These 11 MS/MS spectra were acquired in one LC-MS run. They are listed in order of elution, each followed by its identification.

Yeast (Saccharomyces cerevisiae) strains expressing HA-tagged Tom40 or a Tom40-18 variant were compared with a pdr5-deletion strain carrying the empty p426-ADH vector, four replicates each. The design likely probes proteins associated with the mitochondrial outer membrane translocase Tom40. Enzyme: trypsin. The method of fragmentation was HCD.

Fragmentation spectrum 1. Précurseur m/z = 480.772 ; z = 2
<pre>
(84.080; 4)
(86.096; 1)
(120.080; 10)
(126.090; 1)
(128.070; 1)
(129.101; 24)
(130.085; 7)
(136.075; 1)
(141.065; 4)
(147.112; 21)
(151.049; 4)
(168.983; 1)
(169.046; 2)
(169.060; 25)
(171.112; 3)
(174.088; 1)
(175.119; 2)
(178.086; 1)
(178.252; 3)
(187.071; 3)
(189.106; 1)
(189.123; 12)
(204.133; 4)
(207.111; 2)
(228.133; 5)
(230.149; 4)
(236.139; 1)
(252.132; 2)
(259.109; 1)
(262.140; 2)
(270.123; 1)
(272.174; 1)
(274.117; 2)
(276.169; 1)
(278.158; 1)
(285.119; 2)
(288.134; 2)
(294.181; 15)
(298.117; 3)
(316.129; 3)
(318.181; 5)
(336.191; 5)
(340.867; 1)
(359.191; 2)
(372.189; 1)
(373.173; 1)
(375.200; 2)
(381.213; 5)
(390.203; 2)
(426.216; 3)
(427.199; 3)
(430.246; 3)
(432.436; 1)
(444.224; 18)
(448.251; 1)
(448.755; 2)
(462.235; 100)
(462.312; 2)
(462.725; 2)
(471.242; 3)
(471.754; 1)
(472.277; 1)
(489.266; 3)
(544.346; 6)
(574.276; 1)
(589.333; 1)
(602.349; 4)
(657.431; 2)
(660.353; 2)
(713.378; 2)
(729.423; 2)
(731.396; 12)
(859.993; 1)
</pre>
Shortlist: {"TKEIVQDK": 0.99}
Matched intensity: 25% | Backbone bonds with an ion: 7 of 7
Labelled peaks: 84.080 -> imm. K-NH3 | 86.096 -> imm. L/I | 129.101 -> y1-H2O | 130.085 -> y1-NH3 | 147.112 -> y1 | 228.133 -> b4-NH3^2 | 230.149 -> b2 | 262.140 -> y2 | 359.191 -> b3 | 372.189 -> y3-H2O | 373.173 -> y3-NH3 | 390.203 -> y3 | 430.246 -> y7^2 | 472.277 -> b4 | 489.266 -> y4 | 602.349 -> y5 | 713.378 -> y6-H2O | 731.396 -> y6

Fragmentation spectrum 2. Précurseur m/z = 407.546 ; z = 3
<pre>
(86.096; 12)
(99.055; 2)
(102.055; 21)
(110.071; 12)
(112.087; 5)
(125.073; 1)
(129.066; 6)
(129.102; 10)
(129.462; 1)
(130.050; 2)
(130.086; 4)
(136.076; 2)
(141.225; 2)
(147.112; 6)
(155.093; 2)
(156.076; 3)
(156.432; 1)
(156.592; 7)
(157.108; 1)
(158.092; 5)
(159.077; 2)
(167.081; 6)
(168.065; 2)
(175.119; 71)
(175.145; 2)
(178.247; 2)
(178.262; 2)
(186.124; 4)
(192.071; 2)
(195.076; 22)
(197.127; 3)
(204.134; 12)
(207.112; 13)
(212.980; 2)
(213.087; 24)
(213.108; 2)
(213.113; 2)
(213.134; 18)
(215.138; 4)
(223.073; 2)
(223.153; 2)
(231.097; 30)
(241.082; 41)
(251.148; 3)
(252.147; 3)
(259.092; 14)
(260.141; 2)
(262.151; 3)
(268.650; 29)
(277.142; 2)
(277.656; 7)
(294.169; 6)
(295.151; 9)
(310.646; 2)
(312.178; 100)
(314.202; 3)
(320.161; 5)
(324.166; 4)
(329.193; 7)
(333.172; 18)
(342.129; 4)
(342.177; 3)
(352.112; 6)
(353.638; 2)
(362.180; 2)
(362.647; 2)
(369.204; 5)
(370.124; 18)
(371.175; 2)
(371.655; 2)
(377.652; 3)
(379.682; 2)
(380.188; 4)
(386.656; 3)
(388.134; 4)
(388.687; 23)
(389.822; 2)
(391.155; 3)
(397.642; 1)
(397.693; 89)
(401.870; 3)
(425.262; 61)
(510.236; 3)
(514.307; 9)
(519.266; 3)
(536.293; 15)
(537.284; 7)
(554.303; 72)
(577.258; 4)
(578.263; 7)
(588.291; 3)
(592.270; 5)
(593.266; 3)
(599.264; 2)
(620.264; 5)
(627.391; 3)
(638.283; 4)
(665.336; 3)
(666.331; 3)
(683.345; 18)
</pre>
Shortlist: {"ASRSHQELHR": 0.95}
Matched intensity: 48% | Backbone bonds with an ion: 6 of 9
Labelled peaks: 86.096 -> imm. L/I | 102.055 -> imm. E | 110.071 -> imm. H | 112.087 -> imm. R-NH3 | 156.592 -> y2^2 | 157.108 -> y1-H2O | 158.092 -> b3^2 | 159.077 -> b2 | 175.119 -> y1 | 213.134 -> y3^2 | 223.153 -> internal-LH-CO | 251.148 -> internal-LH | 268.650 -> y4-H2O^2 | 277.656 -> y4^2 | 294.169 -> y2-H2O | 295.151 -> y2-NH3 | 312.178 -> y2 | 333.172 -> y5-NH3^2 | 401.870 -> p-NH3^3 | 425.262 -> y3 | 536.293 -> y4-H2O | 554.303 -> y4 | 665.336 -> y5-NH3

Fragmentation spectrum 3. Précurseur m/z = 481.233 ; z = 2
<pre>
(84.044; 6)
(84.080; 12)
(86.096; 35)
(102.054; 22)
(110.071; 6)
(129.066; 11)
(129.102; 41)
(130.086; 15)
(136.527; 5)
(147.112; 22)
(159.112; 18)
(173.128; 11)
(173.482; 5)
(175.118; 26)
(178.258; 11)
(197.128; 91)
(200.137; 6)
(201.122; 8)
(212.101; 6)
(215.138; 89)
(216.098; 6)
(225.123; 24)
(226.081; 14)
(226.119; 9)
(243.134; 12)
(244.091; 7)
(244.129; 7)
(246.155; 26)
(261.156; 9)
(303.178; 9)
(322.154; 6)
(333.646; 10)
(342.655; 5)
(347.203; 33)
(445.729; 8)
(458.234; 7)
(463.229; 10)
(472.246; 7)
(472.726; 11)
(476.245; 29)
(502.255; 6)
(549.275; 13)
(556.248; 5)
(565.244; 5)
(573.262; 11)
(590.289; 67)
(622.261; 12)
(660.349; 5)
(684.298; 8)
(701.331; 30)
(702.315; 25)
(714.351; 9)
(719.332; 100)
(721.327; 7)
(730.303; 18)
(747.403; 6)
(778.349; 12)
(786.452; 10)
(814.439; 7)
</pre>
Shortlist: {"EIENETAR": 0.99}
Matched intensity: 49% | Backbone bonds with an ion: 6 of 7
Labelled peaks: 84.044 -> imm. E-H2O | 86.096 -> imm. L/I | 102.054 -> a1 | 175.118 -> y1 | 215.138 -> a2 | 216.098 -> internal-EN-CO | 225.123 -> b2-H2O | 226.081 -> internal-EN-H2O | 243.134 -> b2 | 244.091 -> internal-EN | 246.155 -> y2 | 347.203 -> y3 | 458.234 -> y4-H2O | 476.245 -> y4 | 573.262 -> y5-NH3 | 590.289 -> y5 | 719.332 -> y6

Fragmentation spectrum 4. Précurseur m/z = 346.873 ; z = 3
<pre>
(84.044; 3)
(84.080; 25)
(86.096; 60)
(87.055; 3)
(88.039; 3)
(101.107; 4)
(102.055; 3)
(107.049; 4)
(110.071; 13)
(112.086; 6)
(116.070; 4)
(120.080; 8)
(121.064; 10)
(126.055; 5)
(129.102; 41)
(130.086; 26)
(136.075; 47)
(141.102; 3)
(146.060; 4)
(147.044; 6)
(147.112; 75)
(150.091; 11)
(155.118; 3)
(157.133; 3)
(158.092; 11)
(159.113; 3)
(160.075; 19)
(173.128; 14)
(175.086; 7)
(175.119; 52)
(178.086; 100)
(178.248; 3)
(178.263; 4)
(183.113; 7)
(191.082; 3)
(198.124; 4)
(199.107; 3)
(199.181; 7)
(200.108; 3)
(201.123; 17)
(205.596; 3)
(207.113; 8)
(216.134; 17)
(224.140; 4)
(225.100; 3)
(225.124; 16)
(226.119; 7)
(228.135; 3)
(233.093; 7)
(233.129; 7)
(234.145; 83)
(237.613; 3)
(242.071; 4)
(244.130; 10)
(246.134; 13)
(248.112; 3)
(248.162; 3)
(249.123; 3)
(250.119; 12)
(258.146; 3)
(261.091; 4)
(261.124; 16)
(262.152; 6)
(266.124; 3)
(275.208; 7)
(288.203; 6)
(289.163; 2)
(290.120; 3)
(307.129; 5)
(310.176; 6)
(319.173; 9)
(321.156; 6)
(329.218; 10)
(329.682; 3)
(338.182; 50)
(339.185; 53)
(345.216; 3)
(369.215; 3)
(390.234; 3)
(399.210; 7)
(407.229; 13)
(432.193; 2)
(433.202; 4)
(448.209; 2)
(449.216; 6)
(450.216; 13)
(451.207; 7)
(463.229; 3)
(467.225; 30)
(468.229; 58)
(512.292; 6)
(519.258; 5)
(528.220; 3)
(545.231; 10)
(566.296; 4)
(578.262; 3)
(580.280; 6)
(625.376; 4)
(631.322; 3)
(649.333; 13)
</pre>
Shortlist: {"KGDIIIHSR": 0.85}
Matched intensity: 16% | Backbone bonds with an ion: 5 of 8
Labelled peaks: 84.080 -> imm. K-NH3 | 86.096 -> imm. L/I | 88.039 -> imm. D | 101.107 -> a1 | 110.071 -> imm. H | 112.086 -> imm. R-NH3 | 158.092 -> y1-NH3 | 175.119 -> y1 | 199.107 -> b4-NH3^2 | 200.108 -> y3^2 | 262.152 -> y2 | 399.210 -> y3 | 512.292 -> y4 | 625.376 -> y5

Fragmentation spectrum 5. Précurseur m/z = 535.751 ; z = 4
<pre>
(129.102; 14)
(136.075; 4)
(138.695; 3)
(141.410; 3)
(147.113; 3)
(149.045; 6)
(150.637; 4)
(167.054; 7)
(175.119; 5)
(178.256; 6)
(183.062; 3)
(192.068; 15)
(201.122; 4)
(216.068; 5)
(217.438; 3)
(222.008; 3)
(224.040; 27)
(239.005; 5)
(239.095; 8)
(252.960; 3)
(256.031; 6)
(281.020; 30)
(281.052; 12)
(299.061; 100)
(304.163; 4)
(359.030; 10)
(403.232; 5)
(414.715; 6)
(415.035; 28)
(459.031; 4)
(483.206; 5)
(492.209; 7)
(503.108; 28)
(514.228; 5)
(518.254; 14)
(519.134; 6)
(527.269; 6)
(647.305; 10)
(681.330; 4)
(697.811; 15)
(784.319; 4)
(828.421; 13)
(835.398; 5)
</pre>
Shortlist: {"KQPHKAEDESEDVEDVER": 0.90}
Matched intensity: 11% | Backbone bonds with an ion: 6 of 17
Labelled peaks: 175.119 -> y1 | 304.163 -> y2 | 403.232 -> y3 | 518.254 -> y4 | 647.305 -> y5 | 697.811 -> b12^2

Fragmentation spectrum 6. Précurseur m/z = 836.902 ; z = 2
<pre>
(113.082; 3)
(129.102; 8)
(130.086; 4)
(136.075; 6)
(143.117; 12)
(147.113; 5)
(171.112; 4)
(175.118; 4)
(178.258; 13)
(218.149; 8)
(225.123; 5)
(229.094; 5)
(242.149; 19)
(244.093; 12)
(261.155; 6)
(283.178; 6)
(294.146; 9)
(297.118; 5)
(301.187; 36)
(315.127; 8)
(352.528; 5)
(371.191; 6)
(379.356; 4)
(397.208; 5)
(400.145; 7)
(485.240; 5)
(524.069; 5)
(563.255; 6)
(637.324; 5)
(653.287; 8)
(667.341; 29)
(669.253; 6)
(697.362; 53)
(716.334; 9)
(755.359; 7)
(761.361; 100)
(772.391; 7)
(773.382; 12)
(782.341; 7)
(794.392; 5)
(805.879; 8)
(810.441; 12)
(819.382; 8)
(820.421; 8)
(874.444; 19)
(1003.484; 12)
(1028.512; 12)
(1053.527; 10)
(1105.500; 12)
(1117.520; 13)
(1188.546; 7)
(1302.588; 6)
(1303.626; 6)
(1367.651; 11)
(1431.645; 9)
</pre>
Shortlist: {"IQENANEIPTGSM(ox)PR": 0.99}
Matched intensity: 54% | Backbone bonds with an ion: 9 of 14
Labelled peaks: 175.118 -> y1 | 225.123 -> b2-NH3 | 242.149 -> b2 | 297.118 -> internal-ENA-H2O | 315.127 -> internal-ENA | 371.191 -> b3 | 485.240 -> b4 | 563.255 -> y5 | 653.287 -> b6-NH3 | 697.362 -> y7-CH4SO | 716.334 -> y13^2 | 761.361 -> y7 | 782.341 -> b7-NH3 | 810.441 -> y8-CH4SO | 874.444 -> y8 | 1003.484 -> y9 | 1053.527 -> y10-CH4SO | 1117.520 -> y10 | 1188.546 -> y11 | 1302.588 -> y12 | 1367.651 -> y13-CH4SO | 1431.645 -> y13

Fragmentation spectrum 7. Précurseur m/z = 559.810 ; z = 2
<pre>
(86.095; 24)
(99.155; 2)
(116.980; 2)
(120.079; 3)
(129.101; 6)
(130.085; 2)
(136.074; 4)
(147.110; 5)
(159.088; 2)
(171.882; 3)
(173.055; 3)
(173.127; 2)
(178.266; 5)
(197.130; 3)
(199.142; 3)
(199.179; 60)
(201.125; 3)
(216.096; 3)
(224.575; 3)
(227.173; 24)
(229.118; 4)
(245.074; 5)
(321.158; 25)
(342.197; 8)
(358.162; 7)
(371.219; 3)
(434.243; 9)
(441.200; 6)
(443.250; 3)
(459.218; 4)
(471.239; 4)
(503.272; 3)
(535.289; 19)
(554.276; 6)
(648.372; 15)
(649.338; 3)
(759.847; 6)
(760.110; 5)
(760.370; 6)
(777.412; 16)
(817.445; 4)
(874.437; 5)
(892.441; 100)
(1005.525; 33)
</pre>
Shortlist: {"ILDELTLC[+71.0371]K": 0.90}
Labelled peaks: 86.095 -> imm. L/I | 129.101 -> y1-H2O | 130.085 -> y1-NH3 | 147.110 -> y1 | 199.179 -> a2 | 227.173 -> b2 | 229.118 -> internal-LD | 245.074 -> internal-DE | 321.158 -> y2 | 342.197 -> b3 | 358.162 -> internal-LDE | 434.243 -> y3 | 443.250 -> a4 | 471.239 -> b4 | 503.272 -> y8^2 | 535.289 -> y4 | 648.372 -> y5 | 777.412 -> y6 | 874.437 -> y7-H2O | 892.441 -> y7 | 1005.525 -> y8

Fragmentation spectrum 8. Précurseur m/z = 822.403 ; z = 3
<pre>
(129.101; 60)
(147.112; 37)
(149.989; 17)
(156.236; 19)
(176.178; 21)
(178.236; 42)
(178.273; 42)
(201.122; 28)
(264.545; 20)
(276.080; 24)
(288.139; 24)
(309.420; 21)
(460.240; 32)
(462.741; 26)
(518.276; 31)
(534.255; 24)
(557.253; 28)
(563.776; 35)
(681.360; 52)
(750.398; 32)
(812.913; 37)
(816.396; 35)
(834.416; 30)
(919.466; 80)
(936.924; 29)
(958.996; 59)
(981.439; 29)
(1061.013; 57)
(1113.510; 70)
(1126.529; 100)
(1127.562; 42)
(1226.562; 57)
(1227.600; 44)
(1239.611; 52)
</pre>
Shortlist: {"SEQGFHLANELLSDDKYSANVK": 0.90}
Matched intensity: 48% | Backbone bonds with an ion: 7 of 21
Labelled peaks: 129.101 -> y1-H2O | 147.112 -> y1 | 201.122 -> internal-LS | 462.741 -> y8^2 | 557.253 -> b10^2 | 563.776 -> y10^2 | 681.360 -> y6 | 816.396 -> p-H2O^3 | 958.996 -> y17^2 | 1113.510 -> b10 | 1126.529 -> y10 | 1226.562 -> b11 | 1239.611 -> y11

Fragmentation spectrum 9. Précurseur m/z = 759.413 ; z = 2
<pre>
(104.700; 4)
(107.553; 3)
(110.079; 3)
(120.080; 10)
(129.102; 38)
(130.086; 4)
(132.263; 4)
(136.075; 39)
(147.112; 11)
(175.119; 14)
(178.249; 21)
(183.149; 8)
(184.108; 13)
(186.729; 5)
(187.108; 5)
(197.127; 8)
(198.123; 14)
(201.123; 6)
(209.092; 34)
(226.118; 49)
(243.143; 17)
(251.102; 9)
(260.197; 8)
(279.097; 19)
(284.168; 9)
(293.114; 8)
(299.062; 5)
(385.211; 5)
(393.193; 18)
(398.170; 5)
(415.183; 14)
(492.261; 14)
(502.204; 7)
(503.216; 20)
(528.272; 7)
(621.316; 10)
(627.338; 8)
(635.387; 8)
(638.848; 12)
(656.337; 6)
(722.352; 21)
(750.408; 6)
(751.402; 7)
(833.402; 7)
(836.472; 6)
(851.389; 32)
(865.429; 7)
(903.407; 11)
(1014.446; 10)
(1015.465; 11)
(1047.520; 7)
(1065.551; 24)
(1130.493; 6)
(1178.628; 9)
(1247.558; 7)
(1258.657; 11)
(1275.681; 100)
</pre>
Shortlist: {"NKPLSIDDFDLLK": 0.99}
Matched intensity: 38% | Backbone bonds with an ion: 7 of 12
Labelled peaks: 120.080 -> imm. F | 129.102 -> y1-H2O | 130.086 -> y1-NH3 | 147.112 -> y1 | 226.118 -> b2-NH3 | 243.143 -> b2 | 260.197 -> y2 | 750.408 -> y6 | 751.402 -> b7-NH3 | 865.429 -> y7 | 1065.551 -> y9 | 1178.628 -> y10 | 1258.657 -> y11-NH3 | 1275.681 -> y11

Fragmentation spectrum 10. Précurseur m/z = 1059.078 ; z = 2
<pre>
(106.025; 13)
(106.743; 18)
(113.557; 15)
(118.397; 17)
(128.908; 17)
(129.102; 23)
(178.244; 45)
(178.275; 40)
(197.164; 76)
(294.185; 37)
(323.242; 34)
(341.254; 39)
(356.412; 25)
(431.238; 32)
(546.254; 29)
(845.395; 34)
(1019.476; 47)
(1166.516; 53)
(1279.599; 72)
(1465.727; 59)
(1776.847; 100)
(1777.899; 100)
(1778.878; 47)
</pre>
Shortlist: {"KVLPTLSVLFC[+71.0371]GEIDHFK": 0.90}
Labelled peaks: 129.102 -> y1-H2O | 294.185 -> y2 | 323.242 -> b3-H2O | 341.254 -> b3 | 431.238 -> y3 | 1019.476 -> y8 | 1166.516 -> y9 | 1279.599 -> y10 | 1465.727 -> y12

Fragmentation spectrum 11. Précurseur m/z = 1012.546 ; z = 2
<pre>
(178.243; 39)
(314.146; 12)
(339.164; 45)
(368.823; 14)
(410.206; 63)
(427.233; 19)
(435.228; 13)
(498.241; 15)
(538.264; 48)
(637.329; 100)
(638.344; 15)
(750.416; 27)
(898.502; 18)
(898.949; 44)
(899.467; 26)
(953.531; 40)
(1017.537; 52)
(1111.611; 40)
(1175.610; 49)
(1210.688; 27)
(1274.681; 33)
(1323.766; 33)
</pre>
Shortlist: {"(pyro)-QINAQVIVGTPGTVLDLM(ox)R": 0.90}
Matched intensity: 71% | Backbone bonds with an ion: 7 of 18
Labelled peaks: 314.146 -> internal-NAQ | 339.164 -> b3 | 410.206 -> b4 | 427.233 -> internal-INAQ | 538.264 -> b5 | 637.329 -> b6 | 750.416 -> b7 | 1017.537 -> y9 | 1111.611 -> y11-CH4SO | 1175.610 -> y11 | 1210.688 -> y12-CH4SO | 1274.681 -> y12 | 1323.766 -> y13-CH4SO